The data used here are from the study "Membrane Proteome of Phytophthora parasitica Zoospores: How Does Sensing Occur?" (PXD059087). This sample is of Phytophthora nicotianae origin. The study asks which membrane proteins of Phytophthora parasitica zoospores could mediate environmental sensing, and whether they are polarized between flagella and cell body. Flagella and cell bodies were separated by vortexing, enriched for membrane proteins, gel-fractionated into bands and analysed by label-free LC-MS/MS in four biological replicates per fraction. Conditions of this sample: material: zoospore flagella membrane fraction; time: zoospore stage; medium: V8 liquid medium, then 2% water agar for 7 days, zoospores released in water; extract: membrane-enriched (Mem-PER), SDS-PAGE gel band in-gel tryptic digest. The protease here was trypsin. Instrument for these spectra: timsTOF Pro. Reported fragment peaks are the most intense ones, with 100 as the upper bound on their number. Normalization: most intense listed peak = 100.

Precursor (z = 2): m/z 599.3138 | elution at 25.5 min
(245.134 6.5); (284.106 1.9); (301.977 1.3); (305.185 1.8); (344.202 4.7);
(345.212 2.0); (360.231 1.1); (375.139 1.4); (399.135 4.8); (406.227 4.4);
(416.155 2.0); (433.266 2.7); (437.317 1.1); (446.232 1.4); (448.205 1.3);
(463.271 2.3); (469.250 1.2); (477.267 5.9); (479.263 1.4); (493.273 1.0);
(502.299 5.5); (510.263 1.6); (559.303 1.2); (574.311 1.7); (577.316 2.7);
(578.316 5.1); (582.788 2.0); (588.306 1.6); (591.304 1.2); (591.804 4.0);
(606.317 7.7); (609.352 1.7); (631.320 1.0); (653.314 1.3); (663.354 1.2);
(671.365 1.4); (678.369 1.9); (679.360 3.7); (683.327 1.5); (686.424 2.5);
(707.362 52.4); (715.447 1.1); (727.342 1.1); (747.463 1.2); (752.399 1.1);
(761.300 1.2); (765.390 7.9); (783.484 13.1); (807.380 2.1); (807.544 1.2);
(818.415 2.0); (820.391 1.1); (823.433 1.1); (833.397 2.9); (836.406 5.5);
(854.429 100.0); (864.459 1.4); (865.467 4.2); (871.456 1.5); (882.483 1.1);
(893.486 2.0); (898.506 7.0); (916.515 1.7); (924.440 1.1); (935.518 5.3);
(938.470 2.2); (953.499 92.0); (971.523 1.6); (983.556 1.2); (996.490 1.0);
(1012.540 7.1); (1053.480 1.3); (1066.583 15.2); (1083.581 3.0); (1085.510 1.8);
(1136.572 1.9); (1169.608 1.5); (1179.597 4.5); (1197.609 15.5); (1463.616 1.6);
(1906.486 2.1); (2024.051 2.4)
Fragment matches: y(8) = 854.429 | y(9) = 953.499 | y(7) = 707.362 | y(10) = 1066.583 | y(6) = 606.317 | b(2) = 245.134 | y(5) = 477.267 | y(8)-H2O = 836.406 | b(3) = 344.202 | y(4) = 406.227 | y(3) = 305.185 | b(5)-H2O = 574.311 | y(6)-H2O = 588.306 | internal LVF = 360.231
Assignment: MLVFTEATGTK
How sure: confident
Other possibilities: none
Theoretical neutral mass: 1196.6111 Da
Precursor mass error: +1.6 ppm
Matched intensity: 63%
Bond coverage: 8 of 10
Residues the ladder does not order: G9-K11